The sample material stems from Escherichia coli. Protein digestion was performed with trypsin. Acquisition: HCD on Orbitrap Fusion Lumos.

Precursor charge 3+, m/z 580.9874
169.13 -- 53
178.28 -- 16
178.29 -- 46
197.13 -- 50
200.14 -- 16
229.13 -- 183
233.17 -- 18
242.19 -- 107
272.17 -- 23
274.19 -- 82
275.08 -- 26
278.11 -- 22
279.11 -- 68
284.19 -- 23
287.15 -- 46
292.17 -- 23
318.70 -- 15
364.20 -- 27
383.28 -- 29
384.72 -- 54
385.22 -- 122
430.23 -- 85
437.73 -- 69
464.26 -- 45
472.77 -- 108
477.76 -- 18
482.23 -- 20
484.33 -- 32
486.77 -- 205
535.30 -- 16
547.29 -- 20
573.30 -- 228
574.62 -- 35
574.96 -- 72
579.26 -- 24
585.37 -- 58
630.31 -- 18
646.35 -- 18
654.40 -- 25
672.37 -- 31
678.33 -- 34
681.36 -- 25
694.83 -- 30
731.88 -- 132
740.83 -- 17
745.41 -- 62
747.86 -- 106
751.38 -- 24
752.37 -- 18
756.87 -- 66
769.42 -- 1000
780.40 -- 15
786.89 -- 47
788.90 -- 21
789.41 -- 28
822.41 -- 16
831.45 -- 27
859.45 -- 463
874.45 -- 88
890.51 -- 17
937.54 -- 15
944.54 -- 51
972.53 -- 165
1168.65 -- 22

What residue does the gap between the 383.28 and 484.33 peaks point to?
Peak-to-peak difference 101.05; matches threonine (T), residue mass 101.05.

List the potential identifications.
{"RLLTTC[Carbamidomethyl]NIPVPSDVR": "99%"}

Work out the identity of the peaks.
169.13 (internal PV-CO); 197.13 (internal PV); 274.19 (y2); 275.08 (internal C[Carbamidomethyl]N); 284.19 (b5-H2O^2+); 287.15 (y5^2+); 364.20 (b6-H2O^2+); 383.28 (b3); 385.22 (y7^2+); 430.23 (b7^2+); 477.76 (b8-H2O^2+); 484.33 (b4); 486.77 (b8^2+); 535.30 (b9^2+); 573.30 (y5); 585.37 (b5); 672.37 (y6); 745.41 (b6); 769.42 (y7); 831.45 (a7); 859.45 (b7); 944.54 (a8); 972.53 (b8); 1168.65 (b10)

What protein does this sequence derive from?
Phosphoglycerate kinase (pgk, Q8XD03), residues 244 to 258.